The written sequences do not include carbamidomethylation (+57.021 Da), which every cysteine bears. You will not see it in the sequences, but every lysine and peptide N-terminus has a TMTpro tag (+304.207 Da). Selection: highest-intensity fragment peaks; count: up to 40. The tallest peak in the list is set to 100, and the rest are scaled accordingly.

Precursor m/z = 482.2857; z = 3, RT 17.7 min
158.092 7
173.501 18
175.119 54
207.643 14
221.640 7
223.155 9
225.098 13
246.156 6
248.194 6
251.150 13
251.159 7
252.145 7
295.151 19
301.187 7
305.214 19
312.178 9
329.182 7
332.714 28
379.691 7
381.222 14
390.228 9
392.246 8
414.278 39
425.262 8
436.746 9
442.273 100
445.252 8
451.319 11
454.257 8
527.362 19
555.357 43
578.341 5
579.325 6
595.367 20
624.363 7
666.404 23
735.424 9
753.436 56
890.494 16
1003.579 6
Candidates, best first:
  HLHSAGIIHR: 0.99
Chemical formula: C58[13C]7H106N20[15N]2O15; Mass error: -2.1 ppm; Matched intensity: 81%; Cleavages seen: 9 of 9; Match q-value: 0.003; Neutral mass: 1443.835 Da
What each peak is: 158.092 -> y1-NH3; 175.119 -> y1; 221.640 -> b1++; 223.155 -> int. LH-CO; 225.098 -> int. HS; 251.150 -> int. LH; 295.151 -> y2-NH3; 305.214 -> cleaved tag; 312.178 -> y2; 329.182 -> int. SAGI; 381.222 -> b4-H2O++; 390.228 -> b4++; 414.278 -> a1; 425.262 -> y3; 436.746 -> y8-H2O++; 442.273 -> b1; 445.252 -> b6-H2O++; 454.257 -> b6++; 527.362 -> a2; 555.357 -> b2; 578.341 -> y5-NH3; 595.367 -> y5; 666.404 -> y6; 735.424 -> y7-H2O; 753.436 -> y7; 890.494 -> y8; 1003.579 -> y9

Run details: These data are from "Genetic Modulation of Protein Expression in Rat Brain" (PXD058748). The sample material stems from Rattus norvegicus. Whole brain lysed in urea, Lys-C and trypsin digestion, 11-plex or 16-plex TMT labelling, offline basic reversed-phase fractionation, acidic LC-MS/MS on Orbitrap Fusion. Experimental condition: material: whole brain. Enzyme used for proteolysis: trypsin. The instrument was Orbitrap Fusion, and the fragmentation method was HCD.